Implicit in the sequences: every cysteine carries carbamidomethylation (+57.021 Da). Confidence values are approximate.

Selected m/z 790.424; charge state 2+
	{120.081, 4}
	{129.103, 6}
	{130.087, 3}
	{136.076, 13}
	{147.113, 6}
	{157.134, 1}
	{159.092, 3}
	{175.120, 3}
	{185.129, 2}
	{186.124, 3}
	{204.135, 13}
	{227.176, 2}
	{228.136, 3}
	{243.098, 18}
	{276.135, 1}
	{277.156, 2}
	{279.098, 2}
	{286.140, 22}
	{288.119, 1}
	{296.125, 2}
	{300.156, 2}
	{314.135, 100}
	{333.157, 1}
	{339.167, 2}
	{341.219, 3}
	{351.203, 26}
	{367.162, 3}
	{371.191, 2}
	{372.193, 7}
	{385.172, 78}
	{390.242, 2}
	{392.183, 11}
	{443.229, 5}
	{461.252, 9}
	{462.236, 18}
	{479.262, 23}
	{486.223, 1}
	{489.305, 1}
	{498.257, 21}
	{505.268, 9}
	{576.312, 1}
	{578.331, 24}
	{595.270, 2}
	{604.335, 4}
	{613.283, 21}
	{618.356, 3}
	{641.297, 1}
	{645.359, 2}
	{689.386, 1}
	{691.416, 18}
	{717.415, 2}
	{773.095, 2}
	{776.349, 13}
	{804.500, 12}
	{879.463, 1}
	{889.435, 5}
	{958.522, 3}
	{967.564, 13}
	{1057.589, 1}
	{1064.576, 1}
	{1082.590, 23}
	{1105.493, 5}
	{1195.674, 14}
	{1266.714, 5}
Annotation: 120.081 (imm(F)) | 129.103 (y1-18) | 130.087 (y1-17) | 136.076 (imm(Y)) | 147.113 (y1) | 157.134 (internal AL-28) | 185.129 (internal AL) | 186.124 (y2-18) | 204.135 (y2) | 227.176 (internal LL) | 228.136 (internal VQ) | 243.098 (b2) | 276.135 (internal QF) | 277.156 (internal YL) | 279.098 (internal DY) | 286.140 (a3) | 296.125 (b3-18) | 300.156 (internal ALD) | 314.135 (b3) | 333.157 (internal QFG) | 341.219 (internal LVQ) | 351.203 (y3) | 367.162 (b4-18) | 371.191 (internal DAAL) | 385.172 (b4) | 390.242 (internal YLL) | 392.183 (internal LDY) | 461.252 (y4-18) | 462.236 (y4-17) | 479.262 (y4) | 489.305 (internal YLLV) | 498.257 (b5) | 505.268 (internal LDYL) | 578.331 (y5) | 595.270 (b6-18) | 613.283 (b6) | 691.416 (y6) | 776.349 (b7) | 804.500 (y7) | 889.435 (b8) | 967.564 (y8) | 1064.576 (y9-18) | 1082.590 (y9) | 1195.674 (y10) | 1266.714 (y11)
ID: [Formyl]-VDAALDYLLVQFGK (90%)
Mods: formylation on the N-terminus
Chemical formula: C74H114N16O22
Calculated monoisotopic mass: 1578.8294 Da
Bonds covered: 12 of 13
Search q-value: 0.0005
Measured neutral mass: 1578.833 Da

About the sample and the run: The biological source of the sample is Sordaria macrospora. Sample conditions: material: mycelium; medium: Sordaria Westergaard's medium with 50 nM biotin and 40 mg/L arginine; time: 4 days growth; treatment: biotin boost 10 µM, 30 min; extract: biotin affinity purification (Strep-Tactin). Digestion was done with trypsin. Source instrument: Q Exactive HF. Note that fragments of known charge are reported as if singly charged.